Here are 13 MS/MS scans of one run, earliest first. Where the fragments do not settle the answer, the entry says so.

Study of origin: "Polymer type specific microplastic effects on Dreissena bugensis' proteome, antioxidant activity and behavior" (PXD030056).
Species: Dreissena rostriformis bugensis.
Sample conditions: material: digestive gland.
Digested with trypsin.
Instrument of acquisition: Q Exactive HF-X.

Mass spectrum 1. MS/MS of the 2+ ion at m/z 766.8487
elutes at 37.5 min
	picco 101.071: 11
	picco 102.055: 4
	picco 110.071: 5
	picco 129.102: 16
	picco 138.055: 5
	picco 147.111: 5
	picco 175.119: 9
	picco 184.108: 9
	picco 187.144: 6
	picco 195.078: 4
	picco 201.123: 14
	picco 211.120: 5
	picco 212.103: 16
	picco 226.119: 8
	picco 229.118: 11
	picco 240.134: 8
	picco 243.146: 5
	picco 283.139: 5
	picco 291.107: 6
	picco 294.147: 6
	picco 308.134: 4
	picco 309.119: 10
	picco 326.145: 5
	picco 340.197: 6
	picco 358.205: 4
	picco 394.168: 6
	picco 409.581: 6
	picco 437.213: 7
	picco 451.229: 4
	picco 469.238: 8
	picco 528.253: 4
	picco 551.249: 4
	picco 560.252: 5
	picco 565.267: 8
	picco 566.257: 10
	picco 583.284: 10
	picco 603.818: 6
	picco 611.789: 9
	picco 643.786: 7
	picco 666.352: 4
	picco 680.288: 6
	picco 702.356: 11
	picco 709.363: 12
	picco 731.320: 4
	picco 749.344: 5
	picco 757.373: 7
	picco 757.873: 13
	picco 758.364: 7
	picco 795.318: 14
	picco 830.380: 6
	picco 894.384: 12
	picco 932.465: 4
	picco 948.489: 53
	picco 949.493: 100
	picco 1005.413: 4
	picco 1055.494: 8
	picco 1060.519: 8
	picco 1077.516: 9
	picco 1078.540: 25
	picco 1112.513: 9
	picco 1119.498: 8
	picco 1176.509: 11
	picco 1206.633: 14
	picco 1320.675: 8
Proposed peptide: no confident match

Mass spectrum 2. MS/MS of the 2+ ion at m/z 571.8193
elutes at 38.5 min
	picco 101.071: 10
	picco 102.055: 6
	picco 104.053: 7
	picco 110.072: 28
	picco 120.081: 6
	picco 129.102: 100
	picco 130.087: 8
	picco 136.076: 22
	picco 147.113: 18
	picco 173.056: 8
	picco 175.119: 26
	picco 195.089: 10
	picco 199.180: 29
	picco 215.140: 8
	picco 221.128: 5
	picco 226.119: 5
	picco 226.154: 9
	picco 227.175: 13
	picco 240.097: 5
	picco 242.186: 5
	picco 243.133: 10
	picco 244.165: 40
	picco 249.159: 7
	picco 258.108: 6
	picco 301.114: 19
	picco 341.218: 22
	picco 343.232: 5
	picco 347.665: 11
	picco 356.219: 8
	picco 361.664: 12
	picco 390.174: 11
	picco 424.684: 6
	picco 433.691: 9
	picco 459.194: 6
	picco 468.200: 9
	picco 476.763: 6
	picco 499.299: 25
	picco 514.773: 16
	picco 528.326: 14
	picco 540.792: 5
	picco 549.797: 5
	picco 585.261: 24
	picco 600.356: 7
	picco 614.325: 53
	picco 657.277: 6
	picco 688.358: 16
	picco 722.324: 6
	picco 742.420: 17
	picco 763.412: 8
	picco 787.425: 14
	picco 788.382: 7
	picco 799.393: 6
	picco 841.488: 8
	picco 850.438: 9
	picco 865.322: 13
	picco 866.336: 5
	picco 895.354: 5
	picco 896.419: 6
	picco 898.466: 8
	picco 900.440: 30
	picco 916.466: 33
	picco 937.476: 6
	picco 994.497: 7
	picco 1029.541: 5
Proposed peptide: LKGDDGVNVPK isolated at M+1 (0.90)
Source protein: MICOS complex subunit (DPMN_158483, A0A9D4IPU5)
Interpreted peaks:
- 147.113: y1+
- 244.165: y2+
- 343.232: y3+
- 900.440: y9+
- 514.773: y10++
- 242.186: b2+
- 799.393: b8+
- 898.466: b9+
- 129.102: y1-H2O+
- 130.087: y1-NH3+
- 226.154: y2-H2O+

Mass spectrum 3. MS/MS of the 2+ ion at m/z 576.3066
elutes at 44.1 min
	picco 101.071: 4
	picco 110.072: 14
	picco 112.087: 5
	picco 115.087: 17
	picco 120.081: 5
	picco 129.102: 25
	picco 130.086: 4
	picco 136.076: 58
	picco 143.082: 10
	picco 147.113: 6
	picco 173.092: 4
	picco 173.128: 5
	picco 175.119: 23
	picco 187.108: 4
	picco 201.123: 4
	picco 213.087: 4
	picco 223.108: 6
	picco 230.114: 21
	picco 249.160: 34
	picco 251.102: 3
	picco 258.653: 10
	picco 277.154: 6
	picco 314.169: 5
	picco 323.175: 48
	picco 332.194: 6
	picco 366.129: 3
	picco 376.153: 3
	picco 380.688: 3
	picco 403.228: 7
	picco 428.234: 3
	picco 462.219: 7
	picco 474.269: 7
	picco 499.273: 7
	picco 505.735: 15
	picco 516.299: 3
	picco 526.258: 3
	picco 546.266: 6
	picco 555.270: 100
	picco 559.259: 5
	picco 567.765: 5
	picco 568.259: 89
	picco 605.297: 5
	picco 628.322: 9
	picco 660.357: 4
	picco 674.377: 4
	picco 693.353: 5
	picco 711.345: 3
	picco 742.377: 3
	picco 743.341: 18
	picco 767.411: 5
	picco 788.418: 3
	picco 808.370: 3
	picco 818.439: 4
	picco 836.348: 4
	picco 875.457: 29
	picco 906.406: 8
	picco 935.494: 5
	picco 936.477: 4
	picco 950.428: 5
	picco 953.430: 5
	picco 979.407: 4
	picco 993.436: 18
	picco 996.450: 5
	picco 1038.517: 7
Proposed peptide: IYGGSVTAANAK (0.95)
Error: +0.4 ppm
Source protein: Triosephosphate isomerase (DPMN_130330, A0A9D4H4Y6)
Interpreted peaks:
- 147.113: y1+
- 332.194: y3+
- 403.228: y4+
- 474.269: y5+
- 674.377: y7+
- 818.439: y9+
- 875.457: y10+
- 1038.517: y11+
- 277.154: b2+
- 129.102: y1-H2O+
- 130.086: y1-NH3+
- 201.123: y2-NH3+
- 249.160: a2+
- 136.076: imm. Y

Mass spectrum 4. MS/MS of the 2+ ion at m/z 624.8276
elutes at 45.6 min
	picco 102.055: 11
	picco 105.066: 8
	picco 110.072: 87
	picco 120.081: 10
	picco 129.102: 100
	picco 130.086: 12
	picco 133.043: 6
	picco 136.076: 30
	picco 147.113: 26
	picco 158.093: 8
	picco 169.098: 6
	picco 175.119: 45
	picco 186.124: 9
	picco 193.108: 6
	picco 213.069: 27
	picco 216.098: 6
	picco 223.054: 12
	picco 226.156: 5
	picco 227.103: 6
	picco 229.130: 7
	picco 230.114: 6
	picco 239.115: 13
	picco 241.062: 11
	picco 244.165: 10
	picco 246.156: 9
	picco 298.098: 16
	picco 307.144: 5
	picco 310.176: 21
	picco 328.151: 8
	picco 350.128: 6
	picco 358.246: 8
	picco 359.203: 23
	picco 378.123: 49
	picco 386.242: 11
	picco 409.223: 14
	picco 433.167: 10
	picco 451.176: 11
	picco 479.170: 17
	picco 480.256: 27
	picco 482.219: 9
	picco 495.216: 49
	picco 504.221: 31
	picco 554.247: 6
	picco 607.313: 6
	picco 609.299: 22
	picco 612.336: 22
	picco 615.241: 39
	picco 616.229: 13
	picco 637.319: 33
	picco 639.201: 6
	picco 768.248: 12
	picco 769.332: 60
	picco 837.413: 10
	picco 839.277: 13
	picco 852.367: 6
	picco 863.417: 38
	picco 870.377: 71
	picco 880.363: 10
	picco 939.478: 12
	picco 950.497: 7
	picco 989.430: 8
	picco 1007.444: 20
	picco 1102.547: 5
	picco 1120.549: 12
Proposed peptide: KGSLPEPSE(+14.02)YK (0.85)
Error: +0.7 ppm
Source protein: Signal recognition particle 14 kDa protein (DPMN_086559, A0A9D4KS39)
Interpreted peaks:
- 147.113: y1+
- 310.176: y2+
- 637.319: y5+
- 863.417: y7+
- 1120.549: y10+
- 186.124: b2+
- 386.242: b4+
- 612.336: b6+
- 939.478: b9+
- 1102.547: b10+
- 129.102: y1-H2O+
- 130.086: y1-NH3+
- 169.098: b2-NH3+
- 358.246: a4+
- 102.055: imm. E
- 136.076: imm. Y

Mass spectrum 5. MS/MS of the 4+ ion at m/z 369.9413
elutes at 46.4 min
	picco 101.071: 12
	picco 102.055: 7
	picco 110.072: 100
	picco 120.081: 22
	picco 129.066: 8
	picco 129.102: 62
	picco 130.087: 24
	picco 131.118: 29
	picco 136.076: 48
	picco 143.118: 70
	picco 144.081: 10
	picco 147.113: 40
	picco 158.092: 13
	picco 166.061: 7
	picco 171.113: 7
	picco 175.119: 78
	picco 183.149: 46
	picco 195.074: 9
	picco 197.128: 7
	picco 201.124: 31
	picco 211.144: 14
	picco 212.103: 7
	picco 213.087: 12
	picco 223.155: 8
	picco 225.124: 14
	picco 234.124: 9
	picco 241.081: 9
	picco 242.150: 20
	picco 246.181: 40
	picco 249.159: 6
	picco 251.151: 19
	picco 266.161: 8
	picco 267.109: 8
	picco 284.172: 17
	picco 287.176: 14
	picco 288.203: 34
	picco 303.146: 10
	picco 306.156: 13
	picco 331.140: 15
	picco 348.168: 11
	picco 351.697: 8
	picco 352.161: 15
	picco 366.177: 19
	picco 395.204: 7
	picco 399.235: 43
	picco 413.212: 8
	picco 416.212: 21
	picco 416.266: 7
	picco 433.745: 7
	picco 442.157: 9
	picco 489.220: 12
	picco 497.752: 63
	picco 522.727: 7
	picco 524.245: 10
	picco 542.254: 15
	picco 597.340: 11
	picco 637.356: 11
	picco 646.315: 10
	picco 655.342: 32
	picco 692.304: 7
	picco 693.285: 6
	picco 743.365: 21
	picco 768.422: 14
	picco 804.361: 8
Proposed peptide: GLQESDLHHVDVK (0.90)
Error: -0.5 ppm
Source protein: EF-hand domain-containing protein (DPMN_012851, A0A9D4N384)
Interpreted peaks:
- 147.113: y1+
- 246.181: y2+
- 597.340: y5+
- 171.113: b2+
- 129.102: y1-H2O+
- 130.087: y1-NH3+
- 143.118: a2+
- 352.161: internal-HVD
- 366.177: internal-DLH
- 489.220: internal-HHVD
- 101.071: imm. Q
- 102.055: imm. E
- 110.072: imm. H

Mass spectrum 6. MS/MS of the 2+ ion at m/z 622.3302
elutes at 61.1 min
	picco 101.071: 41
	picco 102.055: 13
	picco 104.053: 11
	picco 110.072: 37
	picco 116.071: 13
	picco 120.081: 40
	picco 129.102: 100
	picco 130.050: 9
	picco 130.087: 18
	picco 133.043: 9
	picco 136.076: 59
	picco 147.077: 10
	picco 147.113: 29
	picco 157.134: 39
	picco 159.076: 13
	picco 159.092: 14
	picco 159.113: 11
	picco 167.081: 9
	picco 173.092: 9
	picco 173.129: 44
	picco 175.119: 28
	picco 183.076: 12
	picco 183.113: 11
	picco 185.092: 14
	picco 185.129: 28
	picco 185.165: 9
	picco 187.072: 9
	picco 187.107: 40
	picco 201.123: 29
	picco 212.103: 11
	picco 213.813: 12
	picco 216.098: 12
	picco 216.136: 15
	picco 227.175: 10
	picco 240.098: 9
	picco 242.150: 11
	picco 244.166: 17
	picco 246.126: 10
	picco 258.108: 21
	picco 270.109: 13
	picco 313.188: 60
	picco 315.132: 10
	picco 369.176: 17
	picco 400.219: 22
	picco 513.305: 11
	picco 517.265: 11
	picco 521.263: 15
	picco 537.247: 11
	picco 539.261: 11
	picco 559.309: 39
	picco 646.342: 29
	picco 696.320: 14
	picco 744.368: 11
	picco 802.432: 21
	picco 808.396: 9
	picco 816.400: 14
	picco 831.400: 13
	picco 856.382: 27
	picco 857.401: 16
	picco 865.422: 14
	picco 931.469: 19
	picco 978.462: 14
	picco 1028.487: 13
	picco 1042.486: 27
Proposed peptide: ALQEGVSPSKLD (0.75)
Interpreted peaks:
- 559.309: y5+
- 646.342: y6+
- 802.432: y8+
- 931.469: y9+
- 185.129: b2+
- 313.188: b3+
- 521.263: y10-H2O++
- 157.134: a2+
- 315.132: internal-QEG
- 400.219: internal-SPSK
- 101.071: imm. Q
- 102.055: imm. E

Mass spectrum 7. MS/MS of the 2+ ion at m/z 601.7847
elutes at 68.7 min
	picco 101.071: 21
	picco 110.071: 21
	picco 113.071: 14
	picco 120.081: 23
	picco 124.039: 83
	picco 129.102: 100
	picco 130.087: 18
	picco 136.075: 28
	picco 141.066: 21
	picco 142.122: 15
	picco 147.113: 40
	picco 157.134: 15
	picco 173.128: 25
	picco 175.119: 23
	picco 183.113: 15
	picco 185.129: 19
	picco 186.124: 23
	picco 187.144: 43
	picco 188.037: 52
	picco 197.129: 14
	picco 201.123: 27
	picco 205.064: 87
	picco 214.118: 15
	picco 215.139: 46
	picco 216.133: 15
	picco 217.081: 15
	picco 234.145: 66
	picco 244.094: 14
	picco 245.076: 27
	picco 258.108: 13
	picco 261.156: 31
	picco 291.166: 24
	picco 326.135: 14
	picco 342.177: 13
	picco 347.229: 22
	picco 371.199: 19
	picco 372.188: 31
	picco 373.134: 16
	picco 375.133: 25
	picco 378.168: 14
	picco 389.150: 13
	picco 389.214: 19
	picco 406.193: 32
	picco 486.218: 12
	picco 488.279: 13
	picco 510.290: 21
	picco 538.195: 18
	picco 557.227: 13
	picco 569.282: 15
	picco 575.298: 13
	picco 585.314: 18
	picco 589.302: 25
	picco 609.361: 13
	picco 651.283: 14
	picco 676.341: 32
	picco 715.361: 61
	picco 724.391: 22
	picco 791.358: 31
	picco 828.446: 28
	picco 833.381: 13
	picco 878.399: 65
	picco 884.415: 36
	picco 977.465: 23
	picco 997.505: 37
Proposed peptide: GM(+15.99)LC(+57.02)DVYISK isolated at M+1 (0.99)
Interpreted peaks:
- 147.113: y1+
- 234.145: y2+
- 347.229: y3+
- 510.290: y4+
- 609.361: y5+
- 724.391: y6+
- 884.415: y7+
- 997.505: y8+
- 205.064: b2+
- 129.102: y1-H2O+
- 130.087: y1-NH3+
- 216.133: y2-H2O+
- 141.066: b2-CH4SO+
- 569.282: prec-CH4SO++
- 375.133: internal-C(+57.02)DV
- 378.168: internal-DVY
- 389.150: internal-LC(+57.02)D
- 538.195: internal-C(+57.02)DVY
- 136.075: imm. Y

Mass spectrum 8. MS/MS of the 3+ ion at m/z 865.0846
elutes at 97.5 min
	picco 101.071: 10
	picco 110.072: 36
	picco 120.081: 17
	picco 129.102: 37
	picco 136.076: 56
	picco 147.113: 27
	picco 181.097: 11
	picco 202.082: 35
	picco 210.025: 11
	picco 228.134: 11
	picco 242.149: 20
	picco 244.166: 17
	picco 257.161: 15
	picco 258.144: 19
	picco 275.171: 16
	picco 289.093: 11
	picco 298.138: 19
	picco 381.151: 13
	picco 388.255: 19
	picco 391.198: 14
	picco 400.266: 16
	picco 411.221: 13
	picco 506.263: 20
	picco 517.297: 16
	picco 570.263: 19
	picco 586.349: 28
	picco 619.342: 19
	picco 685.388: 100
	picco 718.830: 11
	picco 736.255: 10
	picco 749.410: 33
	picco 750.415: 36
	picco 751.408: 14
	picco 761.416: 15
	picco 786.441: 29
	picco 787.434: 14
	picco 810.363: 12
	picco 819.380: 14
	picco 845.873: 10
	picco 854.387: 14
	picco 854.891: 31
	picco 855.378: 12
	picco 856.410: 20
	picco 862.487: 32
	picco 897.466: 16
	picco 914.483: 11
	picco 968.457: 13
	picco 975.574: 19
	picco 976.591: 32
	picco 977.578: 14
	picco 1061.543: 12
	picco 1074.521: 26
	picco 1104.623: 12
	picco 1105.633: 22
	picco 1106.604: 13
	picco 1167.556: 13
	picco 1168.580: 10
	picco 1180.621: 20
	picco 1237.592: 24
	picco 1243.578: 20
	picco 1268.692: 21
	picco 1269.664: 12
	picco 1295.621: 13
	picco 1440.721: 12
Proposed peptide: YDKVLAAFGGNGYYC(+57.02)QTPGE(+14.02)IQK (0.80)
Interpreted peaks:
- 147.113: y1+
- 275.171: y2+
- 388.255: y3+
- 685.388: y6+
- 786.441: y7+
- 914.483: y8+
- 1074.521: y9+
- 1237.592: y10+
- 506.263: b4+
- 619.342: b5+
- 761.416: b7+
- 129.102: y1-H2O+
- 257.161: y2-H2O+
- 258.144: y2-NH3+
- 897.466: y8-NH3+
- 298.138: internal-PGE(+14.02)
- 411.221: internal-PGE(+14.02)I
- 101.071: imm. Q
- 120.081: imm. F
- 136.076: imm. Y

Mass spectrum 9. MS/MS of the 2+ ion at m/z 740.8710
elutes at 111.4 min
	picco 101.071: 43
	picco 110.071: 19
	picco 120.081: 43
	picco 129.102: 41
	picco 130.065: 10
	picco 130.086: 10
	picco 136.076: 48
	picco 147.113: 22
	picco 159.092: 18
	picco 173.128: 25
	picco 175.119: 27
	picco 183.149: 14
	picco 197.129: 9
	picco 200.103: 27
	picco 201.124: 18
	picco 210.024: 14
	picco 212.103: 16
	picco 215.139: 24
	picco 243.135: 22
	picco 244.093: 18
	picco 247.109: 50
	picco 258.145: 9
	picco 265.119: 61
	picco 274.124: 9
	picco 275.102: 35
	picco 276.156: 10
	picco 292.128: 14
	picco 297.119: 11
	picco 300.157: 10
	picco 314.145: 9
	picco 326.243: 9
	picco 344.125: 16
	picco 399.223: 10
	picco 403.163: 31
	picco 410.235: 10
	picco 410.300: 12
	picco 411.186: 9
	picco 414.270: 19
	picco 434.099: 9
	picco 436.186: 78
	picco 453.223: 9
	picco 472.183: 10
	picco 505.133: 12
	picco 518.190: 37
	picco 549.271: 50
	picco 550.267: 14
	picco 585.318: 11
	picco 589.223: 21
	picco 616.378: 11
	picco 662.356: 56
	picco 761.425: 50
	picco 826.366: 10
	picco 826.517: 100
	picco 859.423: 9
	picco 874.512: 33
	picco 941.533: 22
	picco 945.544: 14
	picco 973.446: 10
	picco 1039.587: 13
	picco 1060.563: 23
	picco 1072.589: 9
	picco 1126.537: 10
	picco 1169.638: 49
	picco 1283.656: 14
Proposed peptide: EYQDALVLLC(+57.02)EK (0.99)
Error: -0.3 ppm
Source protein: Heat shock protein 60 (DPMN_062056, A0A9D4HIY9)
Interpreted peaks:
- 147.113: y1+
- 276.156: y2+
- 436.186: y3+
- 549.271: y4+
- 662.356: y5+
- 761.425: y6+
- 874.512: y7+
- 945.544: y8+
- 1060.563: y9+
- 129.102: y1-H2O+
- 130.086: y1-NH3+
- 258.145: y2-H2O+
- 275.102: b2-H2O+
- 403.163: b3-H2O+
- 518.190: b4-H2O+
- 589.223: b5-H2O+
- 265.119: a2+
- 300.157: internal-DAL
- 326.243: internal-LVL
- 399.223: internal-DALV
- 101.071: imm. Q
- 136.076: imm. Y

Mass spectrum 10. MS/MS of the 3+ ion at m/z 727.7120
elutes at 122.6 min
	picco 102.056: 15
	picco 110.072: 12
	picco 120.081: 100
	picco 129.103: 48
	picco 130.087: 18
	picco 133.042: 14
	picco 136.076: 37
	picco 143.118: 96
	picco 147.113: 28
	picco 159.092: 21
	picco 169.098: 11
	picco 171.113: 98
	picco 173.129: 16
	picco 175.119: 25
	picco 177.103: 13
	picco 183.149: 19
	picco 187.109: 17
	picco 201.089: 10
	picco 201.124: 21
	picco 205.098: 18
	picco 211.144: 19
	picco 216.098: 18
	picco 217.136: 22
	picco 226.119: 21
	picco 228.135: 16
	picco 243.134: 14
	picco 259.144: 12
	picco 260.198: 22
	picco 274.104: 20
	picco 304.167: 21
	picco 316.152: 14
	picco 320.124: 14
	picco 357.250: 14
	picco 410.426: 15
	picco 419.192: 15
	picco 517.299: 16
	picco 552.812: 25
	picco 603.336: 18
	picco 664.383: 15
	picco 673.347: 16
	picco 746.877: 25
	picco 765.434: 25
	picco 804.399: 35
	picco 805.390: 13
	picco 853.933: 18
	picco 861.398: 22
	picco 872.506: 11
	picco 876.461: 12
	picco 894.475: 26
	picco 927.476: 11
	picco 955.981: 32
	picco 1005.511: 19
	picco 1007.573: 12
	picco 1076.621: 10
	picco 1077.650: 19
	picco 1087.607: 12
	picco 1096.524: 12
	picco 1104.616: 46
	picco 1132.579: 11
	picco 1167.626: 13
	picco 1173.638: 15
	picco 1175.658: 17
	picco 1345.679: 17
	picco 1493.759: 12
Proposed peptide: AVVGFVDFGDSVDKQVQELK isolated at M+1 (0.99)
Source protein: Tudor domain-containing protein 1 (DPMN_081102, A0A9D3Y866)
Interpreted peaks:
- 147.113: y1+
- 260.198: y2+
- 517.299: y4+
- 872.506: y7+
- 1173.638: y10+
- 1345.679: y12+
- 673.347: y12++
- 746.877: y13++
- 804.399: y14++
- 853.933: y15++
- 927.476: y16++
- 955.981: y17++
- 1005.511: y18++
- 171.113: b2+
- 129.103: y1-H2O+
- 130.087: y1-NH3+
- 143.118: a2+
- 169.098: internal-SV-H2O
- 177.103: internal-GF-CO
- 187.109: internal-SV
- 205.098: internal-GF
- 228.135: internal-QV
- 243.134: internal-EL
- 304.167: internal-VGF
- 320.124: internal-DFG
- 419.192: internal-GFVD
- 102.056: imm. E
- 120.081: imm. F

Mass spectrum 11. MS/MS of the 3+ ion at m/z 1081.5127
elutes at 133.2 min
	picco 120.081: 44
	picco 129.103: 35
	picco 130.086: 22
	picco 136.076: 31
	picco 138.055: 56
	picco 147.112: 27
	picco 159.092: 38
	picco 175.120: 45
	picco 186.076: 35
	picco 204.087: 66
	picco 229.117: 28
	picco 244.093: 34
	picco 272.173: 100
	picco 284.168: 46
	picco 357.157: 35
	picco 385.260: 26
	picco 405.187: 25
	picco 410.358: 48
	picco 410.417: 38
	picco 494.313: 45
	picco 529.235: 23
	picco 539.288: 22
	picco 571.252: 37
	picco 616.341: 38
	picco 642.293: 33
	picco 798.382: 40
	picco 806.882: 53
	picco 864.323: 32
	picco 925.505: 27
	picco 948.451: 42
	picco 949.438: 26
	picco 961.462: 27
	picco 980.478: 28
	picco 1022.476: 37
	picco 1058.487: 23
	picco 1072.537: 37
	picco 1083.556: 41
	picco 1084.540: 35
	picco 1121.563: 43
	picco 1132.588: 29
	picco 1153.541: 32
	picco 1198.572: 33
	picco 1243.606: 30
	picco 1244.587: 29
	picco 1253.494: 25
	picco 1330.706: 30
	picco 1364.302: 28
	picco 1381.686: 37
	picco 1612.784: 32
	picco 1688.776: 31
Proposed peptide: C(+39.99)KGEIAGSWVDFPVTPSNAC(+57.02)GTGITC(+57.02)PIHK (0.35)
Interpreted peaks:
- 147.112: y1+
- 284.168: y2+
- 494.313: y4+
- 925.505: y8+
- 1083.556: y10+
- 1243.606: y11+
- 1612.784: y15+
- 806.882: y15++
- 571.252: b5+
- 642.293: b6+
- 1244.587: b24++
- 129.103: y1-H2O+
- 130.086: y1-NH3+
- 798.382: y15-NH3++
- 120.081: imm. F
- 159.092: imm. W

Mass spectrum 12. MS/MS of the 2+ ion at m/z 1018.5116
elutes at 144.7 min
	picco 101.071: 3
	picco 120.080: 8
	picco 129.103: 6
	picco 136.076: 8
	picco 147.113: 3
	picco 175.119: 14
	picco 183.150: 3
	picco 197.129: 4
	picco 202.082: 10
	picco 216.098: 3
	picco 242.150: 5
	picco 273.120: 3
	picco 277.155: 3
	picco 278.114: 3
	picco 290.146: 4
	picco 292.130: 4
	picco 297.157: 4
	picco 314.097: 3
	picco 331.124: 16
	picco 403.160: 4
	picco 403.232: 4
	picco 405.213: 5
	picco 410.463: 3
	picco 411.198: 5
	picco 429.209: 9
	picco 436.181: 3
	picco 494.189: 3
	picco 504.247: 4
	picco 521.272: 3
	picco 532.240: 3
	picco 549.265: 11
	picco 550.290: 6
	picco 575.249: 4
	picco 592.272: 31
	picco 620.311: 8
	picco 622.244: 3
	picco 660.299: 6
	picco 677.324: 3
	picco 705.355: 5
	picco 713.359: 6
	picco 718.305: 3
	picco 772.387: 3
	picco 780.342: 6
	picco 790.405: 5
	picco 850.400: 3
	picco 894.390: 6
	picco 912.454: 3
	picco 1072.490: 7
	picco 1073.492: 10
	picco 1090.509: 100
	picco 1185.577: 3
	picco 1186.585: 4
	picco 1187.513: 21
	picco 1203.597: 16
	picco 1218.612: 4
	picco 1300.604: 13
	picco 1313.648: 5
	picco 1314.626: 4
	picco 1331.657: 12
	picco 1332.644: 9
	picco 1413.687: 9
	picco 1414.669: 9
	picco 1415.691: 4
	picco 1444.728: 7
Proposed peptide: (+43.01)-LGTNYLQIPVNC(+57.02)PYNAR (0.85)
Error: +6.9 ppm
Source protein: Catalase (DPMN_042143, A0A9D4HWP6)
Interpreted peaks:
- 175.119: y1+
- 620.311: y5+
- 780.342: y6+
- 894.390: y7+
- 1090.509: y9+
- 1203.597: y10+
- 1331.657: y11+
- 1444.728: y12+
- 429.209: b4+
- 592.272: b5+
- 705.355: b6+
- 1073.492: y9-NH3+
- 1186.585: y10-NH3+
- 1314.626: y11-NH3+
- 297.157: b3-H2O+
- 411.198: b4-H2O+
- 575.249: b5-NH3+
- 129.103: a1+
- 197.129: internal-PV
- 216.098: internal-TN
- 242.150: internal-LQ
- 273.120: internal-GTN
- 277.155: internal-YL
- 278.114: internal-NY
- 405.213: internal-YLQ
- 436.181: internal-GTNY
- 101.071: imm. Q
- 136.076: imm. Y

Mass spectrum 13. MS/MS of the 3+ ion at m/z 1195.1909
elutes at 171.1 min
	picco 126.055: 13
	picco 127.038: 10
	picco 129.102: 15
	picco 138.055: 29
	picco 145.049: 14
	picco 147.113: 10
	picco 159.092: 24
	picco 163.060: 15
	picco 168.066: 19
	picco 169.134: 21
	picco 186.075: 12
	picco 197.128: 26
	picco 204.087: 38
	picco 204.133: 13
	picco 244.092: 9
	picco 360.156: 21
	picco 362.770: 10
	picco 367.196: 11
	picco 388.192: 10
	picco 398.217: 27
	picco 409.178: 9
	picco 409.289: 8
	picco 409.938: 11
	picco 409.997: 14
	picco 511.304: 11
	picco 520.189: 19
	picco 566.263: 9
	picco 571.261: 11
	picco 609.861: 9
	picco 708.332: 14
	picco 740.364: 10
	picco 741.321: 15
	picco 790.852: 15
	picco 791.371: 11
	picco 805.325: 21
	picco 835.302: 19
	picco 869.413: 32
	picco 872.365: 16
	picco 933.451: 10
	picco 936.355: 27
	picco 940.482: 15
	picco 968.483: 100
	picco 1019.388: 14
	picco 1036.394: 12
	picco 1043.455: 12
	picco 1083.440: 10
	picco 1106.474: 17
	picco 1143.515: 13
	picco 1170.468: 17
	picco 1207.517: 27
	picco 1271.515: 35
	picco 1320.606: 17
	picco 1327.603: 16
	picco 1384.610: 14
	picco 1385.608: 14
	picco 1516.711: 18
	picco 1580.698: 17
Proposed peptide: FIHLGGDEVPFDC(+57.02)WESNPDITSFMTMMGYGK isolated at M+2 (0.85)
Source protein: Beta-hexosaminidase (DPMN_048373, A0A9D4DDB0)
Interpreted peaks:
- 147.113: y1+
- 204.133: y2+
- 367.196: y3+
- 741.321: y13++
- 398.217: b3+
- 511.304: b4+
- 740.364: b7+
- 869.413: b8+
- 968.483: b9+
- 129.102: y1-H2O+
- 940.482: a9+
- 360.156: internal-PFD
- 835.302: internal-PFDC(+57.02)WE
- 159.092: imm. W